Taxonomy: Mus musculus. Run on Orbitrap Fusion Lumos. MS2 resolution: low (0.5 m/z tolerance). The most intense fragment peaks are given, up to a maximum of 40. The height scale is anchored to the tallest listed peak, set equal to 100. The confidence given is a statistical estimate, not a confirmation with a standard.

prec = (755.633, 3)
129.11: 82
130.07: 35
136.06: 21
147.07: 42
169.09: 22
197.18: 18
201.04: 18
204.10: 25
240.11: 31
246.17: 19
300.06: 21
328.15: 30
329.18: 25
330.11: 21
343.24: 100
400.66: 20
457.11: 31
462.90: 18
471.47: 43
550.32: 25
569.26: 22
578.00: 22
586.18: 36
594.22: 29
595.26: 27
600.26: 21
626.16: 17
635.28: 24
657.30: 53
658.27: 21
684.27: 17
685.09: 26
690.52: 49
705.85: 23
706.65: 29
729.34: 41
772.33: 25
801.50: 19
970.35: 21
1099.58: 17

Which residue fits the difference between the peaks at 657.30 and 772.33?
The observed gap, 115.03, agrees with the residue mass of aspartate (D), 115.03.

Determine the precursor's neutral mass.
2263.877 Da, the result of (m/z minus 1.00728) times 3.

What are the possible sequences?
KGAAEEADS[Phospho]EDS[Phospho]DAEEKPVK
Certainty: 99%

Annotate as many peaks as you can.
y1 at 147.07, y2 at 246.17, y3 at 343.24, y4 at 471.47, y5 at 600.26, y6 at 729.34, y7++ at 400.66, b4 at 328.15, b5 at 457.11, b6 at 586.18, b7 at 657.30, b8 at 772.33, y10-H3PO4 at 1099.58, y10-H3PO4++ at 550.32, b2-NH3 at 169.09, b3-NH3 at 240.11, b6-NH3 at 569.26, b10-H3PO4 at 970.35, b13-H3PO4++ at 684.27, y1-H2O or b3++ at 129.11, b7 isotope at 658.27

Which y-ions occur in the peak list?
y1, y2, y3, y4, y5, y6 and y7.

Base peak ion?
The annotation at m/z 343.24 is y3, which stands for the last 3 residues (PVK), charge 1+.